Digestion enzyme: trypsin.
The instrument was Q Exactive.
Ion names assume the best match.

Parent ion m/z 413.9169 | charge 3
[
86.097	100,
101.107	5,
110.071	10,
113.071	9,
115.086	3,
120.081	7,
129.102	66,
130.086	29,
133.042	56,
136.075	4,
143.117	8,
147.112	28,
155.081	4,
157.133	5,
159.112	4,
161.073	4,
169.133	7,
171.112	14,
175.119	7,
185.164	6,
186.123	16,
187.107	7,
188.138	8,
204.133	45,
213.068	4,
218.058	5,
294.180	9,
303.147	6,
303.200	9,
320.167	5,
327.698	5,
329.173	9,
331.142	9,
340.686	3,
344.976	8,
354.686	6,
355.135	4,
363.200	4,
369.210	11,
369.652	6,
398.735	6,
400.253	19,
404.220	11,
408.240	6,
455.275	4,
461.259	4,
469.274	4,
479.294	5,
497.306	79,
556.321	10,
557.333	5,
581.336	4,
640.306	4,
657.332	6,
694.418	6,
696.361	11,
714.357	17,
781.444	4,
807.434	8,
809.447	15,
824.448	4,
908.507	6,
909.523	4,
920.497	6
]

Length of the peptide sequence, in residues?
11 amino acid residues.

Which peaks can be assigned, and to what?
147.112 is y1 +K; 204.133 is y2 +G; 303.200 is y3 +V; 556.321 is y10^2; 363.200 is b6^2; 824.448 is b7 +V; 469.274 is b8^2 +L; 129.102 is y1-H2O; 130.086 is y1-NH3; 186.123 is y2-H2O; 187.107 is y2-NH3; 354.686 is b6-NH3^2; 807.434 is b7-NH3; 404.220 is b7-NH3^2; 920.497 is b8-NH3; 101.107 is a1; 408.240 is parent-NH3^3; 86.097 is Imm-L/I

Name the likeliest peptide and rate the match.
KDERPVVLVGK
Estimated probability: 0.99

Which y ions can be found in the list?
y1, y2, y3 and y10.

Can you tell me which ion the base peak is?
The peak at m/z 86.097 is Imm-L/I: the immonium ion of leucine or isoleucine.

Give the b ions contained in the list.
b6, b7 and b8.

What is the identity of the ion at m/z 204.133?
Ion: y2. m/z: 204.133. Corresponds to the last 2 residues (GK), charge 1+.